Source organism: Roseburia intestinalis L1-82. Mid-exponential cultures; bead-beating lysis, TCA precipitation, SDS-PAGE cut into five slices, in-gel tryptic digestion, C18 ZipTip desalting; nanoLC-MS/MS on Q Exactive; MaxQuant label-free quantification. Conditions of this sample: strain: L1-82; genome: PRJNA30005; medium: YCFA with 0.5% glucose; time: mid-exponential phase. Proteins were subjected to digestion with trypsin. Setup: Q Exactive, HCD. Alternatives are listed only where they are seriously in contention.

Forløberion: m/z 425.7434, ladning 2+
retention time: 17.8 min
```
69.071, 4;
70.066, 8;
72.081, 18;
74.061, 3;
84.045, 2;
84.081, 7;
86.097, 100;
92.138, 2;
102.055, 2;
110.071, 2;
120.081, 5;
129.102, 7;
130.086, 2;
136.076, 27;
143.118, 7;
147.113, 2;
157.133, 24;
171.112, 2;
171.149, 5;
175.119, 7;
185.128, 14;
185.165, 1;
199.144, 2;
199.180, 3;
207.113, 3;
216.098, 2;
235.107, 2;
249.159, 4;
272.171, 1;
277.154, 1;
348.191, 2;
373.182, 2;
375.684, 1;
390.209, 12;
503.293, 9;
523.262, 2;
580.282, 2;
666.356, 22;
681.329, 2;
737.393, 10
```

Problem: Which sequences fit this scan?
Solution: {"IAYLSQR": "firm, 99%"}

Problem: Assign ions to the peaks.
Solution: y1 at 175.119; y3 at 390.209; y4 at 503.293; y5 at 666.356; y6 at 737.393; b2 at 185.128; b3 at 348.191; y3-NH3 at 373.182; a2 at 157.133; int(AY-CO) at 207.113; int(SQ) at 216.098; int(AY) at 235.107; int(YL-CO) at 249.159; int(YL) at 277.154; Imm-Q-NH3 at 84.045; Imm-L/I at 86.097; Imm-Y at 136.076

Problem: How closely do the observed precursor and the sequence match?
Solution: With a calculated m/z of 425.7427, the error comes to +1.6 ppm.

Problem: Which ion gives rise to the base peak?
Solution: You are looking at Imm-L/I at m/z 86.097, which corresponds to the immonium ion of leucine or isoleucine.